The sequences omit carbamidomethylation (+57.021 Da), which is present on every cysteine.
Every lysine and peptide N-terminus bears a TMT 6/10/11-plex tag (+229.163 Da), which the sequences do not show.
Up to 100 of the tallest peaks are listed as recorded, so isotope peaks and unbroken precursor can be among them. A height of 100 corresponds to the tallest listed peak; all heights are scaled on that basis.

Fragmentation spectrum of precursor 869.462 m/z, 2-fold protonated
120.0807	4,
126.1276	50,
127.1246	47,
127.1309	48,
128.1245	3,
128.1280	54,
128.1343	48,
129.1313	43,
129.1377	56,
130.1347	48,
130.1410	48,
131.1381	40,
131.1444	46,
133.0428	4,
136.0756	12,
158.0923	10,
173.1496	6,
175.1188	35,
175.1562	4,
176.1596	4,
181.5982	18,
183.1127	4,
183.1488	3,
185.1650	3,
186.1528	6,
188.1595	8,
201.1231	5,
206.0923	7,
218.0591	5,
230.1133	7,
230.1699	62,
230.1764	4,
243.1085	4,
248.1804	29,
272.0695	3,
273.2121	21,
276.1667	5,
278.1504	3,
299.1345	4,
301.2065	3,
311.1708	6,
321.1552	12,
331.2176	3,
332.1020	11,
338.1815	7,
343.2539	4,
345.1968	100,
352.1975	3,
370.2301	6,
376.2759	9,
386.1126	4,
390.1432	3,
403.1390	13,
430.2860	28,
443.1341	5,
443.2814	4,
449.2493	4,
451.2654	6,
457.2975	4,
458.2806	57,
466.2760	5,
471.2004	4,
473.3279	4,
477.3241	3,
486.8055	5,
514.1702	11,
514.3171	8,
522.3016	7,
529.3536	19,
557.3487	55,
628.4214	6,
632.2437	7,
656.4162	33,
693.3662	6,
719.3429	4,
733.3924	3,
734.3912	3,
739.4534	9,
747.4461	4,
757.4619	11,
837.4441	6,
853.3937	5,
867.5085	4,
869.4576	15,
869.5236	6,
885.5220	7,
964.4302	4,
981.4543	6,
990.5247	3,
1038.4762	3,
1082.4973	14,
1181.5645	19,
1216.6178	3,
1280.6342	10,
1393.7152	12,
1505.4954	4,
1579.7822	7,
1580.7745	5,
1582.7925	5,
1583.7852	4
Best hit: DLVVTQCGNAIYR
Conf.: very strong
Mods: only the fixed ones; Explained intensity: 80%; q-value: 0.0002; From protein: Guanylate cyclase soluble subunit beta-1 (Gucy1b1, P20595); Species: Rattus norvegicus; Precursor neutral mass: 1736.909 Da; Order taken from the database: G8-N9
Peak labels:
175.1188 → y1
338.1815 → y2
451.2654 → y3
522.3016 → y4
693.3662 → y6
853.3937 → y7
981.4543 → y8
1082.4973 → y9
1181.5645 → y10
1280.6342 → y11
1393.7152 → y12
345.1968 → b1
458.2806 → b2
557.3487 → b3
656.4162 → b4
757.4619 → b5
885.5220 → b6
1216.6178 → b9
158.0923 → y1-NH3
321.1552 → y2-NH3
964.4302 → y8-NH3
739.4534 → b5-H2O
867.5085 → b6-H2O
430.2860 → a2
529.3536 → a3
628.4214 → a4
869.4576 → p^2
183.1127 → internal-VT-H2O
201.1231 → internal-VT
218.0591 → internal-CG
230.1133 → internal-TQ
243.1085 → internal-GNA
332.1020 → internal-CGN
390.1432 → internal-TQC
403.1390 → internal-CGNA
133.0428 → imm(C(cam))
136.0756 → imm(Y)
230.1699 → intact tag
126.1276 → reporter ion
127.1246 → reporter ion
127.1309 → reporter ion
128.1245 → reporter ion
128.1280 → reporter ion
128.1343 → reporter ion
129.1313 → reporter ion
129.1377 → reporter ion
130.1347 → reporter ion
130.1410 → reporter ion
131.1381 → reporter ion
131.1444 → reporter ion

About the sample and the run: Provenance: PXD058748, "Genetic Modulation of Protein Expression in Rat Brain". Sampled organism(s): Rattus norvegicus. The sample: material: whole brain. Proteins were proteolysed with trypsin. Fragmentation by HCD; spectra measured on Orbitrap Fusion.